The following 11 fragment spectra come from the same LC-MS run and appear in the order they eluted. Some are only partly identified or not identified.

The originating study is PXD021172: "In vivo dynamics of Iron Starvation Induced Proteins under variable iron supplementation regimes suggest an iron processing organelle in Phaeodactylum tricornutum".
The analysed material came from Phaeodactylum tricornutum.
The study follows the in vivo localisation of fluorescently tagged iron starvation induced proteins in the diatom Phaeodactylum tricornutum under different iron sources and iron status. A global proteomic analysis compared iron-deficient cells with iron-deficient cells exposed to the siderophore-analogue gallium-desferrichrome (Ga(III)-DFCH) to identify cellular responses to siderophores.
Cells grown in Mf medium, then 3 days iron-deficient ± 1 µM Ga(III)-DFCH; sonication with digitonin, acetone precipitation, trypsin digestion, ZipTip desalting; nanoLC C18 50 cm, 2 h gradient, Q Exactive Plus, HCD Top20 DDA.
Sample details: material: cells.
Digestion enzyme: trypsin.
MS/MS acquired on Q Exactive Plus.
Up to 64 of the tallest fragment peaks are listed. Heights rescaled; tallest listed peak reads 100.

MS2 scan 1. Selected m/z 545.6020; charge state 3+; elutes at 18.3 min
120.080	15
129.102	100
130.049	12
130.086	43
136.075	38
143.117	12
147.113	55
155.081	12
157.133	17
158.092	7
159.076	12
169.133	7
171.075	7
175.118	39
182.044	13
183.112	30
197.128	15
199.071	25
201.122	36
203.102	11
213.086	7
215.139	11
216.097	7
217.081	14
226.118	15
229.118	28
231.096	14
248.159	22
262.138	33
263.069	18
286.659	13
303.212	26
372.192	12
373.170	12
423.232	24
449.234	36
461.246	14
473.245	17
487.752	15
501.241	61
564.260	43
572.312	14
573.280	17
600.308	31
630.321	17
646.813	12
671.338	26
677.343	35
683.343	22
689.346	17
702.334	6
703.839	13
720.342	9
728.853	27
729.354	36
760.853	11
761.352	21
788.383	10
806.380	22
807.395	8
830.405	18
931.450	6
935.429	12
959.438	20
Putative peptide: LDM(+15.99)INDRAPTTQDK via the M+1 peak (prob. 90%)
Modifications: oxidation on M3 | Theoretical neutral mass: 1632.7777 Da | Bonds covered: 6 of 13 | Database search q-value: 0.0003 | Neutral mass: 1633.784 Da (M+1 peak)
Labelled peaks: 129.102 is y_1-H2O, 147.113 is y_1, 130.086 is y_1-NH3, 729.354 is y_13-CH4SO++ isotope, 201.122 is a_2, 262.138 is y_2, 229.118 is b_2, 728.853 is y_13-CH4SO++, 671.338 is y_6-H2O, 761.352 is y_13++ isotope, 689.346 is y_6, 573.280 is y_10++, 373.170 is y_3-NH3, 760.853 is y_13++

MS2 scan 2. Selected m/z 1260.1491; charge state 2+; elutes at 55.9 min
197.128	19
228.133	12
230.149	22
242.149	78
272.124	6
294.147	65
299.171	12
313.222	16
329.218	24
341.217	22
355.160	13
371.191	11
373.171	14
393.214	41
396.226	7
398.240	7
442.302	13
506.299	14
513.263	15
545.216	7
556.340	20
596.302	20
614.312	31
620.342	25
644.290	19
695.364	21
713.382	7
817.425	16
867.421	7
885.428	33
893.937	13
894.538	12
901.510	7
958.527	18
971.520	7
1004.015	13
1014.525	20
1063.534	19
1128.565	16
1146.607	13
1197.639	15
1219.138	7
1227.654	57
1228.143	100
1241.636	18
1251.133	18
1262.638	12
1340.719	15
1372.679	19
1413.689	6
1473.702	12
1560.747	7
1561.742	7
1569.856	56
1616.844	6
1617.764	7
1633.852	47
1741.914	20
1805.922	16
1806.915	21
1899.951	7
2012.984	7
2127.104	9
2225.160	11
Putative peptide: AAVVGDTVGDPFKDTSGPALNIVM(+15.99)K via the M+1 peak (prob. 99%)
Modifications: oxidation on M24 | Theoretical neutral mass: 2517.2785 Da | Bonds covered: 16 of 24 | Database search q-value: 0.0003 | Neutral mass: 2518.284 Da (M+1 peak)
Labelled peaks: 242.149 is b_3, 294.147 is y_2, 1569.856 is y_15-CH4SO, 1633.852 is y_15, 393.214 is y_3, 885.428 is b_10, 614.312 is b_7, 620.342 is y_5, 329.218 is y_3-CH4SO, 341.217 is b_4, 230.149 is y_2-CH4SO, 1806.915 is y_17 isotope, 695.364 is y_13++, 596.302 is b_7-H2O, 556.340 is y_5-CH4SO, 1741.914 is y_17-CH4SO, 1372.679 is b_14, 1063.534 is b_22++, 958.527 is y_9, 1251.133 is parent-NH3++, 1805.922 is y_17, 817.425 is y_15++, 313.222 is a_4, 1197.639 is y_12-CH4SO, 513.263 is b_6, 506.299 is y_4, 373.171 is int. VGDT, 1146.607 is y_11, 442.302 is y_4-CH4SO, 894.538 is y_9-CH4SO, 299.171 is int. ALN, 228.133 is int. LN, 1473.702 is b_15, 2225.160 is b_23, 371.191 is int. VVGD, 901.510 is y_8, 1561.742 is b_16 isotope, 398.240 is b_5, 713.382 is b_8, 1617.764 is b_17, 396.226 is int. PALN, 2012.984 is b_21, 1560.747 is b_16, 867.421 is b_10-H2O, 272.124 is int. VGD, 1616.844 is y_15-NH3

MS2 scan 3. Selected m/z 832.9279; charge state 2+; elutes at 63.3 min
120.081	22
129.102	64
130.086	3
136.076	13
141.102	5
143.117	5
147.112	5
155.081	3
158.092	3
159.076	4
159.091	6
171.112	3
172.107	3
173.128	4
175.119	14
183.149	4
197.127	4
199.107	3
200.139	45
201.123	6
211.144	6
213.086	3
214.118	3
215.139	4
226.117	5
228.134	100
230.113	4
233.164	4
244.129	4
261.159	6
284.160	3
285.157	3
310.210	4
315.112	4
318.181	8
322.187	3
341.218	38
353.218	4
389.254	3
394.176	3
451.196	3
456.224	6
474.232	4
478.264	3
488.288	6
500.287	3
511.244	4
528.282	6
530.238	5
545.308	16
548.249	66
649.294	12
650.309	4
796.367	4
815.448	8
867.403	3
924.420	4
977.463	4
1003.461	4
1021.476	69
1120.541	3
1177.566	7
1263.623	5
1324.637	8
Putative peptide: (+57.02)-VAIFGVPGAFTPGC(+57.02)SK (prob. 75%)
Neutral mass: 1663.841 Da
Labelled peaks: 228.134 is b_2, 1021.476 is y_10, 548.249 is y_5, 129.102 is a_1, 200.139 is a_2, 341.218 is b_3, 120.081 is imm F, 545.308 is b_5, 649.294 is y_6, 318.181 is int. IFG, 1324.637 is y_13, 1177.566 is y_12, 488.288 is b_4, 261.159 is int. IF, 226.117 is int. PGA, 147.112 is y_1, 530.238 is y_5-H2O, 233.164 is int. IF-CO, 1003.461 is y_10-H2O, 924.420 is y_9, 474.232 is int. PGAFT, 796.367 is y_7, 197.127 is int. VP, 315.112 is int. PGC(+57.02), 511.244 is y_10++, 867.403 is y_8, 1120.541 is y_11, 394.176 is y_3, 155.081 is int. PG, 171.112 is int. TP-CO, 451.196 is y_4, 130.086 is y_1-NH3, 199.107 is int. TP

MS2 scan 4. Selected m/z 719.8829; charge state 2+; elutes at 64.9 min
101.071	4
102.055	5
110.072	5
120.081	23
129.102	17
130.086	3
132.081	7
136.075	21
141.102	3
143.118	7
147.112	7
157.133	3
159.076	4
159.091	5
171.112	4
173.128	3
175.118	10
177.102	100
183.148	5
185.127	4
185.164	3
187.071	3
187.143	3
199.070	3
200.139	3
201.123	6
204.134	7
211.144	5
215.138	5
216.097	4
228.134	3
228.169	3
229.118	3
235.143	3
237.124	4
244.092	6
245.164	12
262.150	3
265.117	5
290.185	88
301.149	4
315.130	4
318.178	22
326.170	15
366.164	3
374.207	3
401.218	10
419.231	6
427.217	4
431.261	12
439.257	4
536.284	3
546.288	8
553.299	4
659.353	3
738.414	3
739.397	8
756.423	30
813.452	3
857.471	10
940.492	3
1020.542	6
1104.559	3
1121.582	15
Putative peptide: (+57.02)-FITYTPLDLNGK (prob. 70%)
Neutral mass: 1437.751 Da
Labelled peaks: 177.102 is a_1, 290.185 is a_2, 756.423 is y_7, 120.081 is imm F, 318.178 is b_2, 136.075 is imm Y, 129.102 is y_1-H2O, 1121.582 is b_9, 326.170 is int. PLD, 431.261 is y_4, 857.471 is y_8, 401.218 is b_3-H2O, 546.288 is y_5, 739.397 is y_7-NH3, 147.112 is y_1, 204.134 is y_2, 201.123 is int. LD-CO, 1020.542 is y_9, 419.231 is b_3, 211.144 is int. PL, 183.148 is int. PL-CO, 215.138 is int. IT, 265.117 is int. TY, 301.149 is y_3-NH3, 553.299 is int. PLDLN, 427.217 is int. TPLD, 237.124 is int. TY-CO, 439.257 is int. PLDL, 130.086 is y_1-NH3, 228.134 is int. LN, 200.139 is int. LN-CO, 187.143 is int. IT-CO, 738.414 is y_7-H2O, 1104.559 is y_10-NH3, 229.118 is int. LD, 366.164 is int. TYT

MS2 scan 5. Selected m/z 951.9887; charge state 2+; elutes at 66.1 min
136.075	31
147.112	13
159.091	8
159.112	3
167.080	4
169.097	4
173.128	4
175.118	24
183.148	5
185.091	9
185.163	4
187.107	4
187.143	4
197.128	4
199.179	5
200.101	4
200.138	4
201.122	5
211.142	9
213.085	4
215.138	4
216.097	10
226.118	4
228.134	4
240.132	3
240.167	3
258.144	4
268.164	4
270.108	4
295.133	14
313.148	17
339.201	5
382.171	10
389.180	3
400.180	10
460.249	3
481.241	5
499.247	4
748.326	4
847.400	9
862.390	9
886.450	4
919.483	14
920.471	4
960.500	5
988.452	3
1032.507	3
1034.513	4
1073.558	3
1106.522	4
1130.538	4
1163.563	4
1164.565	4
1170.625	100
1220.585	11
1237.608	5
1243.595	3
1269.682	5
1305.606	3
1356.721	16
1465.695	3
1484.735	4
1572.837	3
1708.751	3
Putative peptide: FSPSQSVPLIVSAGWD(+57.02)R (prob. 70%)
Neutral mass: 1901.963 Da
Labelled peaks: 1170.625 is y_10, 175.118 is y_1, 313.148 is int. PSQ, 1356.721 is y_12, 400.180 is int. SPSQ, 216.097 is int. SAG, 847.400 is y_7, 159.091 is imm W, 1269.682 is y_11, 960.500 is y_8, 748.326 is y_6, 499.247 is int. PSQSV, 258.144 is int. VSA, 1073.558 is y_9, 240.132 is int. VSA-H2O

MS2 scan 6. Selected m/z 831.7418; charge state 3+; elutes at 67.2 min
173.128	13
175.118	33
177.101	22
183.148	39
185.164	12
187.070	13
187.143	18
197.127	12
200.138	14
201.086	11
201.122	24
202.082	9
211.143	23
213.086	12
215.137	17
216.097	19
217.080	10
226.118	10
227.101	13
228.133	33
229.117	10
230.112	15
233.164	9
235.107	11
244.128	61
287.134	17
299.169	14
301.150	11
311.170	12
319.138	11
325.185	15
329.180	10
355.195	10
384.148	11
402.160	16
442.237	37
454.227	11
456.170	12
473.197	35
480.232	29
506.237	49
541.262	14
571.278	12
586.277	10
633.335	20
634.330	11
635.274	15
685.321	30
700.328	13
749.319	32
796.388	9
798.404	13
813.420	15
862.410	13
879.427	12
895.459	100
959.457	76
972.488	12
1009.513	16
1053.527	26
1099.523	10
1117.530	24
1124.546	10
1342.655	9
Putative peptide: ADTNAINITLNSFGTPLNEPSM(+15.99)R via the M+1 peak (prob. 90%); alternatively ADTNAINITLNSFGTPLNEP(+15.99)SMR via the M+1 peak (prob. 5%)
The site of the modification is ambiguous.
Modifications: oxidation on M22 | Theoretical neutral mass: 2491.2013 Da | Bonds covered: 13 of 22 | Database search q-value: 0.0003 | Neutral mass: 2492.204 Da (M+1 peak)
Labelled peaks under the best match: 895.459 is y_8-CH4SO, 959.457 is y_8, 506.237 is y_4, 442.237 is y_4-CH4SO, 473.197 is b_5, 175.118 is y_1, 749.319 is y_6, 685.321 is y_6-CH4SO, 480.232 is y_8++, 1053.527 is y_10-CH4SO, 1117.530 is y_10, 287.134 is int. TNA, 1009.513 is b_10-H2O, 402.160 is b_4, 325.185 is int. PLN, 813.420 is b_8, 635.274 is y_5, 299.169 is int. NAI, 700.328 is b_7, 862.410 is y_7, 798.404 is y_7-CH4SO, 187.070 is b_2, 571.278 is y_5-CH4SO, 311.170 is int. NIT-H2O, 456.170 is b_5-NH3, 384.148 is b_4-H2O, 454.227 is int. PLNE, 1099.523 is y_10-H2O, 329.180 is int. NIT, 1124.546 is b_11-NH3, 586.277 is b_6, 796.388 is b_8-NH3

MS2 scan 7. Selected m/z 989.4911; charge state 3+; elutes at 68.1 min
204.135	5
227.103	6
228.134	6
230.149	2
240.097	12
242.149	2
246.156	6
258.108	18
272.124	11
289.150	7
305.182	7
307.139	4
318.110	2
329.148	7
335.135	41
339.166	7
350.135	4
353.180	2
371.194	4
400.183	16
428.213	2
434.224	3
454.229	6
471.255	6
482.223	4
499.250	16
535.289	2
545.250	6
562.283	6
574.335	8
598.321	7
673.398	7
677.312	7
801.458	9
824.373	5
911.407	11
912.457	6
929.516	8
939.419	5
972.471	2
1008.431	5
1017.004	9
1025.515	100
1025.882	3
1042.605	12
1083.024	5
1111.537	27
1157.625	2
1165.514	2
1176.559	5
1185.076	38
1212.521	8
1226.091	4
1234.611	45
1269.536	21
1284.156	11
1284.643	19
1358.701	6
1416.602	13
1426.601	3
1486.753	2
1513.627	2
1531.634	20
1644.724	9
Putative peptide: AAEQVVFGDPEITTGASNDLQQVTNIAR plus a sodium ion in place of a proton (+21.982 Da), site not determined (prob. 90%)
Neutral mass: 2965.451 Da
Labelled peaks: 1025.515 is y_19++, 1234.611 is y_23++, 1185.076 is y_22++, 1111.537 is y_21++, 258.108 is int. EQ, 400.183 is b_4, 499.250 is b_5, 1042.605 is y_9, 240.097 is int. EQ-H2O, 272.124 is b_3, 1284.156 is y_24++, 801.458 is y_7, 1017.004 is y_19-NH3++, 574.335 is y_5, 929.516 is y_8, 329.148 is int. AEQ, 598.321 is b_6, 673.398 is y_6, 246.156 is y_2, 1358.701 is y_12, 228.134 is int. QV, 471.255 is a_5, 1083.024 is y_20++, 1176.559 is y_22-NH3++, 482.223 is b_5-NH3, 1226.091 is y_23-NH3++, 242.149 is int. LQ, 1486.753 is y_14, 428.213 is int. AEQV, 1165.514 is b_11, 1157.625 is y_10

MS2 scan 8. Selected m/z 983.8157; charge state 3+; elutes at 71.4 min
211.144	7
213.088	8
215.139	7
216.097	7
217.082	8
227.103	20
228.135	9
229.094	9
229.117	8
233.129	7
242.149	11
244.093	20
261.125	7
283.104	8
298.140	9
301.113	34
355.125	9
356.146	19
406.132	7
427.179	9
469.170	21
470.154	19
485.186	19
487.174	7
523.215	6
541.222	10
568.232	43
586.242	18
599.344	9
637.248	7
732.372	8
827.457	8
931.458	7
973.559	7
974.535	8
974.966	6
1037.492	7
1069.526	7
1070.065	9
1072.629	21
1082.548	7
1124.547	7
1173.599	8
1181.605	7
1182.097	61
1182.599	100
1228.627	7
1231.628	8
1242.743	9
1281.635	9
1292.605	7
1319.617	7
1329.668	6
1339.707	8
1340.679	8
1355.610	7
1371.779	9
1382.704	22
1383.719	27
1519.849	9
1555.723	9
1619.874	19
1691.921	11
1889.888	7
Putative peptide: EGGENVPEEESTATFEAVVKLEEVEVK via the M+1 peak (prob. 90%)
Modifications: none | Theoretical neutral mass: 2947.4186 Da | Bonds covered: 9 of 26 | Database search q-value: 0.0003 | Neutral mass: 2948.425 Da (M+1 peak)
Labelled peaks: 1182.599 is y_21++ isotope, 1182.097 is y_21++, 568.232 is b_6-H2O, 301.113 is int. GEN, 1072.629 is y_9, 469.170 is b_5-H2O, 244.093 is b_3, 485.186 is int. PEEE, 1619.874 is y_14, 470.154 is b_5-NH3, 356.146 is int. PEE, 586.242 is b_6, 1371.779 is y_12, 1242.743 is y_11, 355.125 is b_4-H2O, 1231.628 is y_22++, 1173.599 is y_21-NH3++, 827.457 is y_7-H2O, 283.104 is int. GEN-H2O, 732.372 is y_6, 973.559 is y_8, 1124.547 is y_20-H2O++, 216.097 is a_3, 487.174 is b_5

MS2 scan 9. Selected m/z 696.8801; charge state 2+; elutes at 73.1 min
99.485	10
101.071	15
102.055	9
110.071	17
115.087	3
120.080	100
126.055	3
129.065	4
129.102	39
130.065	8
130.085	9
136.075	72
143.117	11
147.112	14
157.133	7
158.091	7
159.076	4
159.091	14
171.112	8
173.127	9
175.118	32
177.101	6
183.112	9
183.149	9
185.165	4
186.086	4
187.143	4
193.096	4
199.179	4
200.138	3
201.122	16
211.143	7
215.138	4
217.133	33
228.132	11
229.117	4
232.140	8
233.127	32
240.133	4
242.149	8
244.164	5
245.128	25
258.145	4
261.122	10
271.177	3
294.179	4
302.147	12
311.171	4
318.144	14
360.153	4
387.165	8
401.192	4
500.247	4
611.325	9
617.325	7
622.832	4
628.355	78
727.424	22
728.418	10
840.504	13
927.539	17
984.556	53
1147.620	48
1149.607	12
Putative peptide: FPYGSLVPLWGR via the M+1 peak (prob. 99%)
Modifications: none | Theoretical neutral mass: 1390.7398 Da | Bonds covered: 8 of 11 | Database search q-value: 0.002 | Neutral mass: 1391.746 Da (M+1 peak)
Labelled peaks: 120.080 is imm F, 628.355 is y_5, 136.075 is imm Y, 984.556 is y_9, 1147.620 is y_10, 217.133 is a_2, 233.127 is int. PY-CO, 175.118 is y_1, 245.128 is b_2, 727.424 is y_6, 927.539 is y_8, 201.122 is int. SL, 318.144 is int. PYG, 159.091 is imm W, 840.504 is y_7, 261.122 is int. PY, 611.325 is y_5-NH3, 183.149 is int. PL-CO, 173.127 is int. SL-CO, 183.112 is int. SL-H2O, 232.140 is y_2, 211.143 is int. PL, 617.325 is int. PYGSLV, 158.091 is y_1-NH3, 240.133 is int. GSL-H2O, 401.192 is y_3-NH3, 258.145 is int. GSL

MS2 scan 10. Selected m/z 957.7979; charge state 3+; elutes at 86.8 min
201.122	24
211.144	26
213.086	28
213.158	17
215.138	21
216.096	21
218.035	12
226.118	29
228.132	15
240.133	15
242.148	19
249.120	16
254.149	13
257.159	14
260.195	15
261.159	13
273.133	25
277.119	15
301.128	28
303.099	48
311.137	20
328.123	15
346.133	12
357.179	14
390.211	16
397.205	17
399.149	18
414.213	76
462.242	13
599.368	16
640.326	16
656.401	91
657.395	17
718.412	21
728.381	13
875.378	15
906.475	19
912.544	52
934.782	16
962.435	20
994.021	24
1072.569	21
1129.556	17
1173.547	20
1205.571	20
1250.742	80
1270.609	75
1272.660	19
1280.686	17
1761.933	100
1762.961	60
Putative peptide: NWLVFDNSYFTTIPDESADPE(+57.02)LLK (prob. 25%); alternatively NWLVFDNSYFTTIPDESAD(+57.02)PELLK (prob. 5%)
The site of the modification is ambiguous.
Neutral mass: 2870.372 Da
Labelled peaks under the best match: 656.401 is y_5, 414.213 is b_3, 1270.609 is y_11, 301.128 is b_2, 273.133 is a_2, 1173.547 is y_10, 399.149 is int. DPE(+57.02), 397.205 is int. PE(+57.02)L, 260.195 is y_2

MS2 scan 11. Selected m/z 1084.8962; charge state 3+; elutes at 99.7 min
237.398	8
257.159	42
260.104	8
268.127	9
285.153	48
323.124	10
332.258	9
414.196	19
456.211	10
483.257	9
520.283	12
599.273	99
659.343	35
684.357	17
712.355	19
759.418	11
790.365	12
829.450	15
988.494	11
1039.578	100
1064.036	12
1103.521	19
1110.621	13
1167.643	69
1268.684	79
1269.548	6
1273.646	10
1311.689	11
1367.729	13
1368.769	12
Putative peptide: (+57.02)-NLEQGLPAGSGLFC(+57.02)VVDAVTGAPLAVLQENR (prob. 40%)
Neutral mass: 3251.667 Da
Labelled peaks: 1039.578 is y_9, 599.273 is b_5, 1268.684 is y_12, 1167.643 is y_11, 285.153 is b_2, 257.159 is a_2, 659.343 is y_5, 414.196 is b_3, 712.355 is b_6, 829.450 is y_7, 1110.621 is y_10, 268.127 is b_2-NH3, 260.104 is int. C(+57.02)V